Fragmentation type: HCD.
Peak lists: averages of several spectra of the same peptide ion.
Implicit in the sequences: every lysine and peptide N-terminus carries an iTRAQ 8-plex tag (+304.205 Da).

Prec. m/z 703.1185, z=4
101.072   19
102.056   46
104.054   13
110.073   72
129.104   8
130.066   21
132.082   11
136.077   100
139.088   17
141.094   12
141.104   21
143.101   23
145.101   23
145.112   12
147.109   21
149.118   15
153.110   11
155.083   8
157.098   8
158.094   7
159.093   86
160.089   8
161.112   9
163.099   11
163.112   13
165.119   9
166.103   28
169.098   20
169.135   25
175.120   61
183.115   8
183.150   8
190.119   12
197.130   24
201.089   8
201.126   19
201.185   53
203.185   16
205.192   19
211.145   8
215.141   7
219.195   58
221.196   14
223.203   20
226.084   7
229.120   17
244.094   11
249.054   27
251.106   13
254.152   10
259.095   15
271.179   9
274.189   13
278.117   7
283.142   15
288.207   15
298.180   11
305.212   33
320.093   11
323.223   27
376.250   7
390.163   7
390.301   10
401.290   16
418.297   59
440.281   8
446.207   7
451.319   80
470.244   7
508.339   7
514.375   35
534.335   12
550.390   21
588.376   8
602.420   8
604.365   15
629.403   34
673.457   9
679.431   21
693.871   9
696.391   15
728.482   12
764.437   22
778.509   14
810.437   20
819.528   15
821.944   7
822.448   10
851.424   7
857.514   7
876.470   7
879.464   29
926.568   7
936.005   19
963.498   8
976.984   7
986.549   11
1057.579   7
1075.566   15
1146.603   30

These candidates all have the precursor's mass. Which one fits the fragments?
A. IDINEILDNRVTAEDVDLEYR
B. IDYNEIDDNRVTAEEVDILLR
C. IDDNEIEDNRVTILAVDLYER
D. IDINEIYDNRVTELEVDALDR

Best fit: B

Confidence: confident
What each peak is:
102.056 → imm. E
136.077 → imm. Y
158.094 → y1-NH3
175.120 → y1
271.179 → y2-NH3
288.207 → y2
305.212 → whole tag
390.301 → a1
401.290 → y3
418.297 → b1
514.375 → y4
629.403 → y5
696.391 → b3
728.482 → y6
764.437 → y13++
810.437 → b4
821.944 → y14++
822.448 → y14++ iso1
857.514 → y7
879.464 → y15++
936.005 → y16++
976.984 → b14++
986.549 → y8